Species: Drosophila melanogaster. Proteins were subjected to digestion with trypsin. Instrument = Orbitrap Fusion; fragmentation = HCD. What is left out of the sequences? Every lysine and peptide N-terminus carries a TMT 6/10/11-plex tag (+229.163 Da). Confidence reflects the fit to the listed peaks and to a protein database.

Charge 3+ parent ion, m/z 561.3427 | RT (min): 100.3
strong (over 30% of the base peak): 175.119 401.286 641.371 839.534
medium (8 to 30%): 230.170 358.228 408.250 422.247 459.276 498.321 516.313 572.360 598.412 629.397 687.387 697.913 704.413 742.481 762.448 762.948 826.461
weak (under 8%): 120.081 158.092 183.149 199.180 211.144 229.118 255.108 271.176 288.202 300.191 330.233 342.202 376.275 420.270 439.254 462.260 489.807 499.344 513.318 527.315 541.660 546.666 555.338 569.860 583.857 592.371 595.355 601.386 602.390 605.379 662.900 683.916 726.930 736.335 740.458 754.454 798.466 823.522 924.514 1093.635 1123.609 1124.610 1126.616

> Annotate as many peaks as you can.
y1 (175.119); y2 (288.202); y3 (401.286); y4 (516.313); y5 (629.397); y6 (742.481); y7 (839.534); y7^2 (420.270); y8^2 (498.321); y11^2 (662.900); b1 (358.228); b2 (459.276); b3 (572.360); b4 (687.387); b5^2 (422.247); b7^2 (527.315); b8^2 (583.857); b9^2 (641.371); b10^2 (697.913); b11^2 (754.454); y1-17 (158.092); y2-17 (271.176); y8-17^2 (489.807); y9-17 (1093.635); b5-17 (826.461); b6-17^2 (462.260); a1 (330.233); prec-18^3 (555.338); int PL-28 (183.149); int PL (211.144); int LD (229.118); int LLD (342.202); int PLLD (439.254); cleaved tag (230.170)

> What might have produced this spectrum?
* QTLDRPLLDLLR (high, 99%)

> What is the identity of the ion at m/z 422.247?
Assignment for m/z 422.247: b5^2, i.e. the first 5 residues (QTLDR), charge 2+.

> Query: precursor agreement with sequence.
Calc. m/z 561.3436, error -1.6 ppm.

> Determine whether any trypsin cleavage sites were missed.
No missed cleavages.